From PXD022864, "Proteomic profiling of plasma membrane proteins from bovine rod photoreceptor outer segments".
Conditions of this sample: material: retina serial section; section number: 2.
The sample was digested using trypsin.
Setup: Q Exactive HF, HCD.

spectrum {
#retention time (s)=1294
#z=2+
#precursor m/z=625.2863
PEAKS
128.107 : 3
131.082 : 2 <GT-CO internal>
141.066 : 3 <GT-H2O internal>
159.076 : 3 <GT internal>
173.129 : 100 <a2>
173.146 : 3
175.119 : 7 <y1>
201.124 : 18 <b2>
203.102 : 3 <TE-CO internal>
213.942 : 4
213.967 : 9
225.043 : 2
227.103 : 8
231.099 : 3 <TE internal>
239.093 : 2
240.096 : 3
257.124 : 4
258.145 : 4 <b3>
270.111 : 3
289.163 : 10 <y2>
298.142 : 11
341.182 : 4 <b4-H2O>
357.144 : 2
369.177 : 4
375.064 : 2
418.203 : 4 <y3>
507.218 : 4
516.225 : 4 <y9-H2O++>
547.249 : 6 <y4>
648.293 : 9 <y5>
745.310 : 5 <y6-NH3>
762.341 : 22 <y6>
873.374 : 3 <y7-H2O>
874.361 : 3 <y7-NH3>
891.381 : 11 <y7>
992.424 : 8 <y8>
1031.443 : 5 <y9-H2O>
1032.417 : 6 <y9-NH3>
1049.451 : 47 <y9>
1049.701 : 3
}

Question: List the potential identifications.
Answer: SIGTENTEENR
Estimated probability: 99%

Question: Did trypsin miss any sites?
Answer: None.

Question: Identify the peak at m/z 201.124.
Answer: At m/z 201.124: b2, corresponding to the first 2 residues (SI), charge 1+.